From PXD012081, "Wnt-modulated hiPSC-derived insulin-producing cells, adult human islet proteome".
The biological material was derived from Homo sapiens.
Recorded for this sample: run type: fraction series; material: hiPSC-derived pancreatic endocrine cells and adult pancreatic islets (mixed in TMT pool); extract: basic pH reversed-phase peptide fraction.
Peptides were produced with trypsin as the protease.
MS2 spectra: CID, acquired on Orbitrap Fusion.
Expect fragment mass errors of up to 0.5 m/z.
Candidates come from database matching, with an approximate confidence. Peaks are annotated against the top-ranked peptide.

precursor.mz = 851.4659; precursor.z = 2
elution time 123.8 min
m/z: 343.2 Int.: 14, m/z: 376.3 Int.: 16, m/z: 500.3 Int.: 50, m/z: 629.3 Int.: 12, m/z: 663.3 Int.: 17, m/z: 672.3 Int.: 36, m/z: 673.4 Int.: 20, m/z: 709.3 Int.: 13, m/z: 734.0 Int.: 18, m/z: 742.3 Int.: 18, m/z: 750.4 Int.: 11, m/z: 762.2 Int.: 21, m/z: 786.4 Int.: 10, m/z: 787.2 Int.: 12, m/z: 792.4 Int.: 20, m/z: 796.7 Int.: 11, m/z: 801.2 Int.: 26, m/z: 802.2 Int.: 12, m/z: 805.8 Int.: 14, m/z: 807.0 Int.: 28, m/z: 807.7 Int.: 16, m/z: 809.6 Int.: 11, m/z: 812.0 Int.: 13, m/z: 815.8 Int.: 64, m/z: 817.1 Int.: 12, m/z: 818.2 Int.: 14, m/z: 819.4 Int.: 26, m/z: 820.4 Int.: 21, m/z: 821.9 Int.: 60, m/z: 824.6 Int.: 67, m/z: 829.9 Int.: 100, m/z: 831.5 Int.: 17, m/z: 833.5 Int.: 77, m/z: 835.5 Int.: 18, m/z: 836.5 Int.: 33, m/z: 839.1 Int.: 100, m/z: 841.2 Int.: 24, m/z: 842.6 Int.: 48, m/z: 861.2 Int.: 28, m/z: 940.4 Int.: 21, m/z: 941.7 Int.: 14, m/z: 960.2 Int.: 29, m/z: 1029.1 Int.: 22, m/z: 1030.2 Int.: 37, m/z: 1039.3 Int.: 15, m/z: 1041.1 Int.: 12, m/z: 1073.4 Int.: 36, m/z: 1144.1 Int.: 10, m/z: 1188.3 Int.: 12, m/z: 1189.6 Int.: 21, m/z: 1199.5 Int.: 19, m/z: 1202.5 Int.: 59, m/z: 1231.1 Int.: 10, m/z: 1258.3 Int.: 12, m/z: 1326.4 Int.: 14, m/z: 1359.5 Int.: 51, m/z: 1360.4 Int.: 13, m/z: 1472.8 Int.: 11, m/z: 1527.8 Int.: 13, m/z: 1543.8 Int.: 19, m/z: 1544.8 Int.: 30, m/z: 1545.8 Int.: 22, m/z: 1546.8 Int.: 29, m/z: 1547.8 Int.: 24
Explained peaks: 343.2 is b1+ | 500.3 is y4+ | 629.3 is y5+ | 663.3 is b3+ | 742.3 is y6+ | 762.2 is b4+ | 841.2 is y7+ | 842.6 is precursor-H2O++ | 861.2 is b5+ | 940.4 is y8+ | 960.2 is b6+ | 1039.3 is y9+ | 1073.4 is b7+ | 1199.5 is y10+ | 1202.5 is b8+ | 1359.5 is y11+ | 1360.4 is y11+ M+1
Possible identities:
1) (tmt)-LC(cam)C(cam)VVVLEPVER [0.99]
Modified residues: a TMT 6/10/11-plex tag on the N-terminus, carbamidomethylation on C2 and carbamidomethylation on C3
Chemical formula: C71[13C]4H129N18[15N]O21S2
Theoretical neutral mass: 1700.9156 Da
Backbone bonds with an ion: 8 of 11
Protein's organism: Homo sapiens